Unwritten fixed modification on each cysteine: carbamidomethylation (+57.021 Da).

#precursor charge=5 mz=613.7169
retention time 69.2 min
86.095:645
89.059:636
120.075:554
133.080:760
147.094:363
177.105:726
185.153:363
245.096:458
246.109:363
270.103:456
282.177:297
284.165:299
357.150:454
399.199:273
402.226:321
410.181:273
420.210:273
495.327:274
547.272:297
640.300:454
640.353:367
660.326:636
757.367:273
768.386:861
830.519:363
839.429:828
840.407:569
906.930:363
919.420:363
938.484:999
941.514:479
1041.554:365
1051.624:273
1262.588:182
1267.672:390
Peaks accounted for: y3 +DHK at 399.199, y5 +LQ at 640.353, y7 +GA at 768.386, y8 +A at 839.429, y12 at 1267.672, b10 at 1041.554, y18-H2O²⁺ at 840.407, int. SAS at 246.109, imm. L/I at 86.095
Best candidate: APYTDLPIAVLVNGGSASASEIVAGALQDHK
Assignment confidence: tentative
Measured neutral mass: 3063.548 Da

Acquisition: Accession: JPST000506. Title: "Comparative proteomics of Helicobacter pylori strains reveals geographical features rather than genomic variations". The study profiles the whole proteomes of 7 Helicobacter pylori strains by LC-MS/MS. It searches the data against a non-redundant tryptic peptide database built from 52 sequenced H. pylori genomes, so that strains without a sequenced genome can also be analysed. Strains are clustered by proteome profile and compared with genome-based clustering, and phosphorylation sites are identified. The sample: organism: Helicobacter pylori. Digestion: trypsin.